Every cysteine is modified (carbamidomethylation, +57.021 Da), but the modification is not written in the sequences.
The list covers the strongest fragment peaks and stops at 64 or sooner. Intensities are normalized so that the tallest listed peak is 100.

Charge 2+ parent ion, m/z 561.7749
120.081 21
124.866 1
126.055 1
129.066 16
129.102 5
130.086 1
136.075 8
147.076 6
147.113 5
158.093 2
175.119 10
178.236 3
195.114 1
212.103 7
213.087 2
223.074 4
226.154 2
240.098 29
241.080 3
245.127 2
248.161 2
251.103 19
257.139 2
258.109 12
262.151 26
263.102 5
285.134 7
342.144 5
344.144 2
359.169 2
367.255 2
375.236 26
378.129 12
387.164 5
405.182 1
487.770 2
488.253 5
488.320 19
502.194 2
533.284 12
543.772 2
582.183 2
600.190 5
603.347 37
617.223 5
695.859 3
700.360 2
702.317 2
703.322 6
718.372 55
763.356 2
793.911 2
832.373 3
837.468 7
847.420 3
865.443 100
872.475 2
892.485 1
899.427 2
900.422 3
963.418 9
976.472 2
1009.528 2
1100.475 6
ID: EQFDDLISR
Chance of being right: 0.99
Alternatives: none
Precursor error: -0.0 ppm; Matched intensity: 69%; Cleavages seen: 7 of 8; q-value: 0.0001; From protein: 2-(3-amino-3-carboxypropyl)histidine synthase subunit 2 (LOC113496665, A0A7E5VTW6); Protein positions: 23-31; Organism: Trichoplusia ni; Measured neutral mass: 1121.535 Da; Order not shown by the fragments: E1-Q2
Marked peaks: 865.443 is y(7) | 718.372 is y(6) | 603.347 is y(5) | 240.098 is b(2)-H2O | 262.151 is y(2) | 375.236 is y(3) | 120.081 is immonium F | 488.320 is y(4) | 258.109 is b(2) | 378.129 is int FDD | 175.119 is y(1) | 617.223 is b(5)-H2O | 387.164 is b(3)-H2O | 263.102 is int FD | 488.253 is y(8)-H2O++ | 241.080 is b(2)-NH3 | 976.472 is y(8)-NH3 | 245.127 is y(2)-NH3 | 502.194 is b(4)-H2O | 158.093 is y(1)-NH3 | 700.360 is y(6)-H2O | 344.144 is int DDL | 405.182 is b(3)

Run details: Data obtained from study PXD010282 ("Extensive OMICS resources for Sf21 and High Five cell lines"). Species in the dataset: Spodoptera frugiperda and Trichoplusia ni. Experimental condition: strain: High Five; material: cells; extract: tryptic peptides, high pH reversed-phase prefractionated; method: MaxQuant Andromeda peak list, HCD FTMS. Peptides were generated by digestion with trypsin. Charge deconvolution was applied to those fragments whose charge was readable.